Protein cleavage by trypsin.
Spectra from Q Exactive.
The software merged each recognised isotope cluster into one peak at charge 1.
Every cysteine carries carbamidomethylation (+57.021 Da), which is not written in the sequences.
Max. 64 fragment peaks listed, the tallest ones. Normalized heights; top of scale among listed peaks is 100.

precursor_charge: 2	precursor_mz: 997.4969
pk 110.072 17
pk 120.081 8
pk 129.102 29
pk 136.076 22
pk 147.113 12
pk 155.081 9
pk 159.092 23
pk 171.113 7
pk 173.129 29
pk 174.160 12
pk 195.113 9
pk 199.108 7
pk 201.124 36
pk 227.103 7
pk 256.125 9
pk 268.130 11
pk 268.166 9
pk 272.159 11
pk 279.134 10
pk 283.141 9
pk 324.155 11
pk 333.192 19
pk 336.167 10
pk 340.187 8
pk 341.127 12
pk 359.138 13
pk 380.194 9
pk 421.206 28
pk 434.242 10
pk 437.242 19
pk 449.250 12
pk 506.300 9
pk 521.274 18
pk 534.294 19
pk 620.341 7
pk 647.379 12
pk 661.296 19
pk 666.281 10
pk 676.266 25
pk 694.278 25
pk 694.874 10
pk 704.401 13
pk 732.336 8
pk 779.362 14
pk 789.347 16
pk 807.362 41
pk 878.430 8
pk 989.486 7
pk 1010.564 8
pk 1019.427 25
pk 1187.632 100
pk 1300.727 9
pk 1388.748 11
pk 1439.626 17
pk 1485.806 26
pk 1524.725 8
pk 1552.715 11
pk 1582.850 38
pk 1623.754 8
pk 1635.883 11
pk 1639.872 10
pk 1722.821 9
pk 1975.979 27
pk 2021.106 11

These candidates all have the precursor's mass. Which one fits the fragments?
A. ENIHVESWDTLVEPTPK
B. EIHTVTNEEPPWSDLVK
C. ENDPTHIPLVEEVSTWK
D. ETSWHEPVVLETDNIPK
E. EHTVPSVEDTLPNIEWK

The answer is C. Matching the b and y ions to the spectrum gives 2 for A, 2 for B, 11 for C, 1 for D and 2 for E.

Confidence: 99%
Identified fragments: {"y1": 147.113, "y2": 333.192, "y3": 434.242, "y4": 521.274, "y5": 620.341, "y7": 878.430, "y10": 1187.632, "y11": 1300.727, "y14": 1635.883, "b6": 694.278, "b7": 807.362, "y1-H2O": 129.102, "b6-H2O": 676.266, "b7-H2O": 789.347, "a6": 666.281, "int PTH": 336.167, "int PTHI": 449.250, "H immonium": 110.072, "W immonium": 159.092}